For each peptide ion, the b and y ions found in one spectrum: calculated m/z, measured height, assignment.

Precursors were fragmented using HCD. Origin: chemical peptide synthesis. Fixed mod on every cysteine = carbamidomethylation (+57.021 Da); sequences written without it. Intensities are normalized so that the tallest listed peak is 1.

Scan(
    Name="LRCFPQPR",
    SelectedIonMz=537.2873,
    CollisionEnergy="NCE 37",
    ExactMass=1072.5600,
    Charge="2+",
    peaks={
    175.119: (1.00, "y1"),
    270.192: (0.18, "b2"),
    272.172: (0.28, "y2"),
    430.223: (0.14, "b3"),
    497.283: (0.59, "y4"),
    577.292: (0.38, "b4"),
    644.352: (0.33, "y5"),
    802.403: (0.50, "b6"),
    804.382: (0.79, "y6")
}
)

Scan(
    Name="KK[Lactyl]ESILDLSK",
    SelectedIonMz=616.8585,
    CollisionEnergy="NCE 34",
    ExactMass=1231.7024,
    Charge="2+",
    peaks={
    147.113: (0.66, "y1"),
    234.145: (0.89, "y2"),
    329.218: (0.38, "b2"),
    347.229: (0.65, "y3"),
    443.748: (0.04, "b7^2"),
    458.261: (0.13, "b3"),
    462.256: (0.28, "y4"),
    543.806: (0.05, "b9^2"),
    545.293: (0.07, "b4"),
    552.811: (0.05, "y9^2"),
    575.340: (0.23, "y5"),
    658.377: (0.34, "b5"),
    688.424: (0.11, "y6"),
    771.461: (0.13, "b6"),
    775.456: (0.40, "y7"),
    886.488: (1.00, "b7"),
    904.499: (0.71, "y8"),
    999.572: (0.20, "b8"),
    1086.604: (0.19, "b9"),
    1104.615: (0.66, "y9")
}
)

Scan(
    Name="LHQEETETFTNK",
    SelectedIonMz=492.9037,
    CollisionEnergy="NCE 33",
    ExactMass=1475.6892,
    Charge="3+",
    peaks={
    147.113: (0.21, "y1"),
    251.150: (0.79, "b2"),
    254.629: (0.04, "b4^2"),
    255.140: (0.08, "y4^2"),
    261.156: (0.52, "y2"),
    305.663: (0.08, "y5^2"),
    319.151: (0.06, "b5^2"),
    362.203: (0.84, "y3"),
    369.674: (0.06, "b6^2"),
    370.185: (0.03, "y6^2"),
    379.209: (0.38, "b3"),
    484.720: (0.06, "b8^2"),
    485.230: (0.04, "y8^2"),
    508.251: (0.45, "b4"),
    509.272: (0.75, "y4"),
    610.320: (1.00, "y5"),
    637.294: (0.47, "b5"),
    738.342: (0.21, "b6"),
    739.362: (0.31, "y6"),
    840.410: (0.11, "y7"),
    867.384: (0.12, "b7"),
    968.432: (0.03, "b8")
}
)

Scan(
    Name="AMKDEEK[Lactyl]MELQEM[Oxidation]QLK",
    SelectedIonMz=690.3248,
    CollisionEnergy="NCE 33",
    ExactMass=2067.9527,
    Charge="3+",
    peaks={
    147.113: (0.35, "y1"),
    203.085: (0.14, "b2"),
    260.197: (0.20, "y2"),
    388.255: (0.21, "y3"),
    396.700: (0.05, "y6^2"),
    446.207: (0.16, "b4"),
    452.708: (0.31, "b7^2"),
    453.242: (0.06, "y7^2"),
    518.228: (0.09, "b8^2"),
    535.291: (0.36, "y4"),
    575.249: (0.25, "b5"),
    664.333: (0.70, "y5"),
    703.321: (0.16, "b11^2"),
    704.292: (0.40, "b6"),
    792.392: (1.00, "y6"),
    904.408: (0.81, "b7"),
    905.476: (0.40, "y7"),
    933.945: (0.05, "y14^2"),
    999.465: (0.03, "y15^2"),
    1034.519: (0.40, "y8"),
    1035.448: (0.23, "b8"),
    1164.491: (0.46, "b9"),
    1277.575: (0.05, "b10")
}
)